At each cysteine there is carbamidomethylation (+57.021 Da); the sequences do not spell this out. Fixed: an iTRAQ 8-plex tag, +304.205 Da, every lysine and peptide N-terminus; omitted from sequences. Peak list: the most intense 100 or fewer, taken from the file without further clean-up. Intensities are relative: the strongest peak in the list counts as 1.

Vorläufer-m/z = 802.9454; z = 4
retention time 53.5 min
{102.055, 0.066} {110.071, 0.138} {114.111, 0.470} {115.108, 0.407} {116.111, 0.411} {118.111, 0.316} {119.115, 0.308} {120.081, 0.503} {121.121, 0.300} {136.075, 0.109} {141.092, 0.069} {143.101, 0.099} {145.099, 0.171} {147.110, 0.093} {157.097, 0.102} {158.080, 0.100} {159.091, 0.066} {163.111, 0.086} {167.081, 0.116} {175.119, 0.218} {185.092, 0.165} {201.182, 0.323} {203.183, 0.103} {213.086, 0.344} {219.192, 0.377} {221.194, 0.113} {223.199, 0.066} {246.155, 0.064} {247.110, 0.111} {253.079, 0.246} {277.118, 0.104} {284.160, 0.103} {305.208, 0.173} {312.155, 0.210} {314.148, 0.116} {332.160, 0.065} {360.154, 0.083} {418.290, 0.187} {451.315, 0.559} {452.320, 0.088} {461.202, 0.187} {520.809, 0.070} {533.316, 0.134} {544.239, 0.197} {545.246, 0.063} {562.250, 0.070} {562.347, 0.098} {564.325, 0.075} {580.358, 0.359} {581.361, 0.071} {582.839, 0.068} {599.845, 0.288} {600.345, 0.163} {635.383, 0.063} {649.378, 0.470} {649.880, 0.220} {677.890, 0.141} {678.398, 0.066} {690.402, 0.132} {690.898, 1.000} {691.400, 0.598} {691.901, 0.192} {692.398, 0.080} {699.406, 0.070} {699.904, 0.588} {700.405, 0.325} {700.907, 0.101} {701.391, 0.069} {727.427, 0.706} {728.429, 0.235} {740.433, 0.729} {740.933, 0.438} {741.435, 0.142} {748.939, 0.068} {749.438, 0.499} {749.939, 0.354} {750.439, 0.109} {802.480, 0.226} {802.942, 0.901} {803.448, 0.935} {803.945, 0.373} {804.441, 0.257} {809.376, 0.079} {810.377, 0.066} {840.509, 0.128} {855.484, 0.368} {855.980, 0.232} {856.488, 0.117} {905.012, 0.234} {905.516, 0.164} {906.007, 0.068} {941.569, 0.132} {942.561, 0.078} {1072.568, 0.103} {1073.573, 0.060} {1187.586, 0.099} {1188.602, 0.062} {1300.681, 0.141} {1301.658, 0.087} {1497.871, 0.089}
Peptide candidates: no confident match
Measured neutral mass: 3207.752 Da

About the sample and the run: The origin of the sample is Penaeus vannamei. Conditions of this sample: material: hepatopancreas; treatment: white spot syndrome virus infection; time: 12 h post infection. Proteins were cut into peptides with trypsin. Tandem mass spectra were obtained on Q Exactive HF.